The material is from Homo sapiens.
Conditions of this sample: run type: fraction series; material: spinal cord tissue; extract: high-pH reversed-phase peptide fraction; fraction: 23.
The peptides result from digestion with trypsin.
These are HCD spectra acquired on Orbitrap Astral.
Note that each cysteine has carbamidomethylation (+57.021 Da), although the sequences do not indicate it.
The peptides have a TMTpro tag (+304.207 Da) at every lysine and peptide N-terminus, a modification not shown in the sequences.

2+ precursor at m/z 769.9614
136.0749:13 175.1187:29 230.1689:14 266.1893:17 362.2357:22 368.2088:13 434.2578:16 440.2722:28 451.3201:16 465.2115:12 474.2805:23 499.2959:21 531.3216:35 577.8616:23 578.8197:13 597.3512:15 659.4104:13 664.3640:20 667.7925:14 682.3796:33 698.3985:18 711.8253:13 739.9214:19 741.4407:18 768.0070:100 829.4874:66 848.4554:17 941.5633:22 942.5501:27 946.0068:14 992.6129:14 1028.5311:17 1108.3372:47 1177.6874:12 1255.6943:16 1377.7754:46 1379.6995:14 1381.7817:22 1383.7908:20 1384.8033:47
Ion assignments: 175.1187 y(1) | 362.2357 b(1) | 440.2722 b(6)^2 | 499.2959 b(2) | 941.5633 y(8) | 992.6129 b(7) | 1177.6874 y(10)
Peptide candidates: {"GHVPLALCVLR": "almost certain, 99%"}
Modified residues: only the fixed ones | Elemental formula: C63[13C]7H120N18[15N]2O16S | Calculated monoisotopic mass: 1537.9087 Da | Cleavages seen: 6 of 10 | Protein match: Acyl-CoA synthetase short-chain family member 3, mitochondrial (ACSS3, Q9H6R3) | Protein positions: 595-605 | Species: Homo sapiens | Precursor neutral mass: 1537.908 Da